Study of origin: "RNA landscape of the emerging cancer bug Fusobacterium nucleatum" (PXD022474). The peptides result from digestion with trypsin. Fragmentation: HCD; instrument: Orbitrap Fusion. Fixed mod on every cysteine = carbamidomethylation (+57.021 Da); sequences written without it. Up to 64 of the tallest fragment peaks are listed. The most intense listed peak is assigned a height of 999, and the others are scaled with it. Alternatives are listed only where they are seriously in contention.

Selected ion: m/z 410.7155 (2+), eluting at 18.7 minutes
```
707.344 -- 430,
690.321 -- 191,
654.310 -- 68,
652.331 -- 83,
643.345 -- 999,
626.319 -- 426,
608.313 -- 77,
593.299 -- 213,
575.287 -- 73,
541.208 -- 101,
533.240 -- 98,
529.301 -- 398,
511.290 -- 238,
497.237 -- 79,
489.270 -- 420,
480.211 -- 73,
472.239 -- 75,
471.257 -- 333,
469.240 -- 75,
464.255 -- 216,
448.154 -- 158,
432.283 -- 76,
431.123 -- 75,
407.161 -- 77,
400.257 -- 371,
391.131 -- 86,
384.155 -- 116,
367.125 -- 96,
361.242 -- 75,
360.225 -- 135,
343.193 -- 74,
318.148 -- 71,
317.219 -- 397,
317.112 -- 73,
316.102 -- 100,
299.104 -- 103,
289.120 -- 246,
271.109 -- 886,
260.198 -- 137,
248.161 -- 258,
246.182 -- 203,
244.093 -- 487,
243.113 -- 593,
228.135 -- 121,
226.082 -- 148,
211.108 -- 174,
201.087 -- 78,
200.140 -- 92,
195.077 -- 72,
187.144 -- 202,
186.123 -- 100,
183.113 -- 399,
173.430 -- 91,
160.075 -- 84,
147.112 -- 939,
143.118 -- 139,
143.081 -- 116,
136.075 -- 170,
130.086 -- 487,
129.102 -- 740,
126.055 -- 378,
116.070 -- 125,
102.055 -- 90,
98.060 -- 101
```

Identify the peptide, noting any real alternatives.
LNEM[+15.9949]GIK (0.99)

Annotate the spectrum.
102.055 (imm E), 129.102 (y1-H2O), 130.086 (y1-NH3), 147.112 (y1), 200.140 (a2), 211.108 (b2-NH3), 228.135 (b2), 260.198 (y2), 317.219 (y3), 318.148 (int M[+15.9949]GI), 391.131 (int NEM[+15.9949]), 400.257 (y4-CH4SO), 448.154 (int NEM[+15.9949]G), 464.255 (y4), 497.237 (b5-CH4SO), 529.301 (y5-CH4SO), 575.287 (y5-H2O), 593.299 (y5), 643.345 (y6-CH4SO), 690.321 (y6-NH3), 707.344 (y6)

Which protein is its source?
ADP-L-glycero-D-manno-heptose-6-epimerase (hldD, Q8RIA5), residues 19 to 25.